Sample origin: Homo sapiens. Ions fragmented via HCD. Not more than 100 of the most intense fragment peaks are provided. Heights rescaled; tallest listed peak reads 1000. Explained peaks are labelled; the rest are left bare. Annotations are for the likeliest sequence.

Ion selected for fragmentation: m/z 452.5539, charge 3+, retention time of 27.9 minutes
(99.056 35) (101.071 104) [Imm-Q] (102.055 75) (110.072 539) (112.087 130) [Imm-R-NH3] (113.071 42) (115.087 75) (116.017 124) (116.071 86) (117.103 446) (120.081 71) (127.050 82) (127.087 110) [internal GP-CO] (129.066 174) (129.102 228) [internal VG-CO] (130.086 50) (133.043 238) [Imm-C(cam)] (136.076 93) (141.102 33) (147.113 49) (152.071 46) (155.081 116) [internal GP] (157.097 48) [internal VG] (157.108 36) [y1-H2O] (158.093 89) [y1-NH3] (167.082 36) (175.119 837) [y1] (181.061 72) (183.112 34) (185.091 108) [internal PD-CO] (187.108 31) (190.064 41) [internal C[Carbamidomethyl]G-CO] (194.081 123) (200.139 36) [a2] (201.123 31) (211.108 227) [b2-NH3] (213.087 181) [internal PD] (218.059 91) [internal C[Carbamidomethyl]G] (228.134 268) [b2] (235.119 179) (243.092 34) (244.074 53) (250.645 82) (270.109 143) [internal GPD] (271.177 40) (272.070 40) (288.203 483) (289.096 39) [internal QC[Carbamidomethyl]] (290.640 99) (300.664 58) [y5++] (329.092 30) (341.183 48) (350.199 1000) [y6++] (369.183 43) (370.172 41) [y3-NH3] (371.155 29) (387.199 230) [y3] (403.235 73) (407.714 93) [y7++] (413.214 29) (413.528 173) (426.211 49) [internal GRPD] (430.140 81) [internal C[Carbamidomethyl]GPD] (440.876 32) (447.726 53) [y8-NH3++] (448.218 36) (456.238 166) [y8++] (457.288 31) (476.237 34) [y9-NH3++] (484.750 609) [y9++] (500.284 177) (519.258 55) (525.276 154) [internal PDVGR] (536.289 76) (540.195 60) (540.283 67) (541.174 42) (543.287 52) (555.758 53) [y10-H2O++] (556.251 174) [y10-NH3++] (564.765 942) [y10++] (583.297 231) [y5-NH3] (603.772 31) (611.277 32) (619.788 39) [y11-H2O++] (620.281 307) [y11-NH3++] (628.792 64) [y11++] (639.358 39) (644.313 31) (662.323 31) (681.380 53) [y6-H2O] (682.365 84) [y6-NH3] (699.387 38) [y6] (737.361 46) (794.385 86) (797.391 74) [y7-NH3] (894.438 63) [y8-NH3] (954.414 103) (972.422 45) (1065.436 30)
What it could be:
1. VQC[Carbamidomethyl]GPDVGRPDR, almost certain
Modified residues: carbamidomethylation on C3
Molecular formula: C54H90N20O19S
Error: -1.0 ppm
Matched intensity: 61%
Backbone bonds with an ion: 9 of 11
Stretches of unproven order: G8-R9, P10-D11